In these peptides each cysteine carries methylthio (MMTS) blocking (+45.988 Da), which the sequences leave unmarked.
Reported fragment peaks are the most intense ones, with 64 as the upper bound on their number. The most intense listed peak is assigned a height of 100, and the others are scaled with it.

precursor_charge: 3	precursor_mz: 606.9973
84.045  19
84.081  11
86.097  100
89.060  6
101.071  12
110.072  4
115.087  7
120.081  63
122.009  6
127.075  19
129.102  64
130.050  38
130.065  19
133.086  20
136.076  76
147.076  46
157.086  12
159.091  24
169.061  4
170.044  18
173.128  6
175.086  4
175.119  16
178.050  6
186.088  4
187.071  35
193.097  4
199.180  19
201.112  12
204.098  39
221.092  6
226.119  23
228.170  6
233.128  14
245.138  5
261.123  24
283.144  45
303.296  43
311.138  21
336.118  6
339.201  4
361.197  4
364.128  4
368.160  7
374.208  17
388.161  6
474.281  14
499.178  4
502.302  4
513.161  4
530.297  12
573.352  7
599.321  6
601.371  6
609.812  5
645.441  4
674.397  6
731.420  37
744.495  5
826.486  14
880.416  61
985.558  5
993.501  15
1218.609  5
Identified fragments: 175.12 [y1]; 361.20 [y2]; 474.28 [y3]; 573.35 [y4]; 674.40 [y5]; 731.42 [y6]; 880.42 [y7]; 993.50 [y8]; 1218.61 [y10]; 609.81 [y10^2+]; 228.17 [b2]; 601.37 [b5]; 826.49 [b7]; 339.20 [LPQ internal]; 374.21 [PYL internal]; 502.30 [KPYL internal]; 599.32 [PYLPQ internal]; 84.05 [Q-NH3 immonium]; 84.08 [K-NH3 immonium]; 86.10 [L/I immonium]; 101.07 [Q immonium]; 136.08 [Y immonium]; 159.09 [W immonium]
Call: VKPYLPQICGTVLWR
Confidence in the match: 0.99
Next best: none close
Mods: only the fixed ones
Mass error: +0.9 ppm
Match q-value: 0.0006
Species: Mus musculus
Neutral mass: 1817.970 Da
Order taken from the database: V1-K2, P3-L5, P6-Q7

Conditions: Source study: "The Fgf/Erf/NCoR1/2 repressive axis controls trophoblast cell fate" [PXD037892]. Material from Mus musculus was analysed. The sample: strain: TSGFP trophoblast stem cell line; material: trophoblast stem cells; genotype: Tbl1x-3xFlag overexpression; treatment: PD0325901; dose: 3 µM; extract: anti-FLAG co-immunoprecipitation of nuclear extract, on-bead digest; method: Q Exactive HF. The peptides result from digestion with trypsin. MS2 fragmentation method: HCD.